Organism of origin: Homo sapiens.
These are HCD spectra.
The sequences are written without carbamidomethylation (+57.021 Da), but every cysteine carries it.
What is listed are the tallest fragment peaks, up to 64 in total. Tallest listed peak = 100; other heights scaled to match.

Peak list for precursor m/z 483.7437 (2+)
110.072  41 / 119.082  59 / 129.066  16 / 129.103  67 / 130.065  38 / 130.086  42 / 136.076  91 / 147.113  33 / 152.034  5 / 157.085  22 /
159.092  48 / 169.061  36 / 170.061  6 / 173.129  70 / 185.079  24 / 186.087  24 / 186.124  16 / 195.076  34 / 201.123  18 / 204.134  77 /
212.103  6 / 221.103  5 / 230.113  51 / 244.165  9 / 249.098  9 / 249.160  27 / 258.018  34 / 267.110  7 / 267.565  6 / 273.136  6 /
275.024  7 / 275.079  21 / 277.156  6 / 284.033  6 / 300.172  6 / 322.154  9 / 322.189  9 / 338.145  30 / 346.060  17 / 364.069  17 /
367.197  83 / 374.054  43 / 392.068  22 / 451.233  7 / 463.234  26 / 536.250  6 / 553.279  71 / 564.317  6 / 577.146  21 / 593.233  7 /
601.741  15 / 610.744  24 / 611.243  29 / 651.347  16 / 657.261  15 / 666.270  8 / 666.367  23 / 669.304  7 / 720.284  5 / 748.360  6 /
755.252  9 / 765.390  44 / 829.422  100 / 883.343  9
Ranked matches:
* HYLWYGK [0.99]
Modifications: none | Molecular formula: C49H63N11O10 | Monoisotopic mass: 965.4759 Da | Precursor error: -3.2 ppm | Source protein: Advillin (AVIL, O75366) | Organism: Homo sapiens | Neutral mass: 965.473 Da
Peaks accounted for: y1 at 147.11, y2 at 204.13, y3 at 367.20, y4 at 553.28, y5 at 666.37, y6 at 829.42, y1-H2O at 129.10, y1-NH3 at 130.09, y2-H2O at 186.12, y4-NH3 at 536.25, a2 at 273.14, internal YLW at 463.23, imm(H) at 110.07, imm(Y) at 136.08, imm(W) at 159.09